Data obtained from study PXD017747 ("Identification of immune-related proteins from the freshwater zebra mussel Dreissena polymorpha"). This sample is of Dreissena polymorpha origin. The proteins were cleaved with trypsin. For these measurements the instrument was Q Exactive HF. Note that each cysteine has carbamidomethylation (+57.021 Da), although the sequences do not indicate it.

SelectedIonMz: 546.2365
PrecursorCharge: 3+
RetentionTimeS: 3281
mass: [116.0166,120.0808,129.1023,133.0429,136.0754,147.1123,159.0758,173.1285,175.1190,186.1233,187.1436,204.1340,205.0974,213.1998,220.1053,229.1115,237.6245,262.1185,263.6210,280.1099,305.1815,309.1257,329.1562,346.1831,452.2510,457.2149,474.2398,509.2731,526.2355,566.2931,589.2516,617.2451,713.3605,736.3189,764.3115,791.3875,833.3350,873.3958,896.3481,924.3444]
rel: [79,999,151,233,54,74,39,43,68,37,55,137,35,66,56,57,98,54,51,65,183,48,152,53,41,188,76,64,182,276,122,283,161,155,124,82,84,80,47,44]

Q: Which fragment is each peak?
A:
y1 +K: 147.1123
y2 +G: 204.1340
y3 +T: 305.1815
y4 +F: 452.2510
y5 +G: 509.2731
y6 +G: 566.2931
y7 +F: 713.3605
y8 +C: 873.3958
b3 +RGD: 329.1562
b4 +Q: 457.2149
b4^2: 229.1115
b5 +C: 617.2451
b5^2: 309.1257
b6 +F: 764.3115
b7 +C: 924.3444
y1-H2O: 129.1023
y2-H2O: 186.1233
b4-H2O^2: 220.1053
a5: 589.2516
a6: 736.3189
a7: 896.3481
int. TG: 159.0758
int. FG: 205.0974
int. FGG: 262.1185
imm F: 120.0808
imm C(cam): 133.0429

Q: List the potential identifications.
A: RGDQCFCFGGFTGK, 0.99

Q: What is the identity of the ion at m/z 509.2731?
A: The ion y5 accounts for m/z 509.2731: the last 5 residues (GFTGK), charge 1+.

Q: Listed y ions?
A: y1, y2, y3, y4, y5, y6, y7 and y8.

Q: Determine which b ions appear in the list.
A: b3, b4, b5, b6 and b7.

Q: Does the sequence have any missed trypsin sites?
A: Yes; the enzyme missed 1, after R1.